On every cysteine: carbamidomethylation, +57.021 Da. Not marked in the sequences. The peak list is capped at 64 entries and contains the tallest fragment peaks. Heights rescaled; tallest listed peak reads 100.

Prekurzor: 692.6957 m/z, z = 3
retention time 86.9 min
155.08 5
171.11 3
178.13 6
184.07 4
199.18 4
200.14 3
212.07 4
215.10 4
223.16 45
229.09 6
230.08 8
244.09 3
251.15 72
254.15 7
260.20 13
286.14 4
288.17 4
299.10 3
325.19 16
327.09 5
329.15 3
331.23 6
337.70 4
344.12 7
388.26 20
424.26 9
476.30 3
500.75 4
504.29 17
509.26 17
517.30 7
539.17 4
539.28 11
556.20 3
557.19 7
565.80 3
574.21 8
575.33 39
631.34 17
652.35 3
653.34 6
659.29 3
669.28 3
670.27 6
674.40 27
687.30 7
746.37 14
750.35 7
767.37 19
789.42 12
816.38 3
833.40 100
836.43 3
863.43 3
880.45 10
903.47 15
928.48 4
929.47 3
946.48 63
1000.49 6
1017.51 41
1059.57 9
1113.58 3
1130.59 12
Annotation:
m/z 260.20: y2
m/z 331.23: y3
m/z 388.26: y4
m/z 517.30: y5
m/z 631.34: y6
m/z 746.37: y7
m/z 833.40: y8
m/z 946.48: y9
m/z 1059.57: y10
m/z 836.43: y16++
m/z 251.15: b2
m/z 504.29: b5
m/z 575.33: b6
m/z 288.17: b6++
m/z 674.40: b7
m/z 337.70: b7++
m/z 789.42: b8
m/z 903.47: b9
m/z 1017.51: b10
m/z 509.26: b10++
m/z 1130.59: b11
m/z 565.80: b11++
m/z 928.48: y9-H2O
m/z 1000.49: b10-NH3
m/z 500.75: b10-NH3++
m/z 1113.58: b11-NH3
m/z 223.16: a2
m/z 476.30: a5
m/z 155.08: int. PG
m/z 171.11: int. VA
m/z 215.10: int. VD
m/z 229.09: int. NN
m/z 230.08: int. DN
m/z 244.09: int. NE
m/z 254.15: int. PGV
m/z 286.14: int. AVD
m/z 325.19: int. PGVA
m/z 329.15: int. VDN
m/z 344.12: int. DNN
m/z 424.26: int. PGVAV
m/z 539.28: int. PGVAVD
Potential peptides:
  HLPGVAVDNNLISDNEGALK (confidence 99%)
Error: +0.3 ppm; Bonds covered: 16 of 19; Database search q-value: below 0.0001; Source protein: Dihydrolipoyl dehydrogenase (odhL, Q1LLP9); Residues: 158-177; Protein's organism: Cupriavidus metallidurans; Order taken from the database: H1-L2, P3-G4, L19-K20

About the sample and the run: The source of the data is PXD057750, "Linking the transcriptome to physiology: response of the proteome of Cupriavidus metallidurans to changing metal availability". Sample organism: Cupriavidus metallidurans CH34. Cupriavidus metallidurans CH34 and its plasmid-free derivative AE104 were challenged with a toxic metal mix or starved of metals with EDTA and compared with untreated controls. Label-free bottom-up proteomics measured the proteome changes after 3 hours (1.5 cell duplications), in soluble and membrane fractions. Recorded for this sample: medium: Tris-buffered mineral salt medium with sodium gluconate. Protein cleavage by trypsin. The mass spectrometer used was Orbitrap Exploris 480, with HCD as the fragmentation method.